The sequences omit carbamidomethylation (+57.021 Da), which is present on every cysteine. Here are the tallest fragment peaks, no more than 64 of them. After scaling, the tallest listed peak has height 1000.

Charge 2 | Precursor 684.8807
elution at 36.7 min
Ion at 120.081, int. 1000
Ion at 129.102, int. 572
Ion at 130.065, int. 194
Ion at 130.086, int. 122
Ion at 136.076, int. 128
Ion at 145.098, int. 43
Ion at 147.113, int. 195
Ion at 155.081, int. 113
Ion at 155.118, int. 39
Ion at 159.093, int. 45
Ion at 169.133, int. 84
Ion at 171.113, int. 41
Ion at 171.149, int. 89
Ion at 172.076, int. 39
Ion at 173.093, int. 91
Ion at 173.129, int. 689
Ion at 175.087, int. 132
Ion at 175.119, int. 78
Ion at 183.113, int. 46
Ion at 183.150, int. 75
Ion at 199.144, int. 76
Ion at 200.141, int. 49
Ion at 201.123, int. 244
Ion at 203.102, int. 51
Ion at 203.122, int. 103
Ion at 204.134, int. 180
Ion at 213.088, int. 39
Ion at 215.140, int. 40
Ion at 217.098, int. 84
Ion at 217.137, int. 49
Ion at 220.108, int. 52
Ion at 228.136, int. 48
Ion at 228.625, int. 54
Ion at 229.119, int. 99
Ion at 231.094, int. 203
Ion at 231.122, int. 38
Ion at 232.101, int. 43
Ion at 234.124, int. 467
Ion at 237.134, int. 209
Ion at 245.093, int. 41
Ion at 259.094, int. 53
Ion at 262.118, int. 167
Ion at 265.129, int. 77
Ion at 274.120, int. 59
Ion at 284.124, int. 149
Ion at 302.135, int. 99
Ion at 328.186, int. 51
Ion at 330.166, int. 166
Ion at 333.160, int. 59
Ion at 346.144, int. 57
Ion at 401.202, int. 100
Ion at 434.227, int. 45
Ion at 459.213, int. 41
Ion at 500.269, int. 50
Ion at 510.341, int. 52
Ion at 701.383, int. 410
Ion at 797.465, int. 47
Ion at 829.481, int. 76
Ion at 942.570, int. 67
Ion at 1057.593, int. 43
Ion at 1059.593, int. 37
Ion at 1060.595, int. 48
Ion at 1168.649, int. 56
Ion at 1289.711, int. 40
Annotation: {"147.113": "y1", "510.341": "y4", "797.465": "y6", "201.123": "b2", "330.166": "b3", "459.213": "b4", "129.102": "y1-H2O", "130.086": "y1-NH3", "183.113": "b2-H2O", "173.129": "a2", "159.093": "imm. W"}
Possible peptides:
1. SLEELTWHLIK: 98%
Mods: none
Molecular formula: C64H101N15O18
Theoretical neutral mass: 1367.7449 Da
Cleavages seen: 6 of 10
Neutral mass: 1367.747 Da
Further peaks fit a co-eluting peptide: NFATEVVMVDIKPGLTEGK (3+, m/z 683.36): y2 204.134, b2 262.118, y4 434.227, y7 701.383, y8 829.481, y10 1057.593

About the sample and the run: The proteins underwent trypsin digestion. Data were collected with HCD fragmentation on Q Exactive HF.